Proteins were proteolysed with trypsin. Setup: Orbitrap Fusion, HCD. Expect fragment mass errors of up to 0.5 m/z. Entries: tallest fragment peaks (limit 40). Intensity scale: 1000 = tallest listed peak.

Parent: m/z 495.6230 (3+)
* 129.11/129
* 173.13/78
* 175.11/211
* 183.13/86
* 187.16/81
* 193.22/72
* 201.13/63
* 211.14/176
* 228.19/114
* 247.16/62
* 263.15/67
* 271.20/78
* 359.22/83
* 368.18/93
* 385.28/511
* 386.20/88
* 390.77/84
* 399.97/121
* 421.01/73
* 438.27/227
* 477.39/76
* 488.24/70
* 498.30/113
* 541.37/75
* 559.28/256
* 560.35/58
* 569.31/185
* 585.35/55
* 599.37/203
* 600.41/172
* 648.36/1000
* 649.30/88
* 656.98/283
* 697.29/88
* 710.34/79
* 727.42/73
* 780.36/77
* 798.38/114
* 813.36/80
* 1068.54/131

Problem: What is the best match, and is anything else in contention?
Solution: ATLVRGNTLAELAR - very strong

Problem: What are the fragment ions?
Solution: b_2+ = 173.13 | y_1+ = 175.11 | b_4++ = 193.22 | y_2-H2O+ = 228.19 | b_5++ = 271.20 | y_3+ = 359.22 | b_4+ = 385.28 | b_4+ isotope = 386.20 | y_12+++ = 438.27 | y_4+ = 488.24 | b_5+ = 541.37 | y_5+ = 559.28 | y_5+ isotope = 560.35 | y_12-H2O++ or y_12-NH3++ = 648.36 | y_12++ = 656.98 | b_8+ = 813.36

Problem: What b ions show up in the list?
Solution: b2, b4, b5 and b8.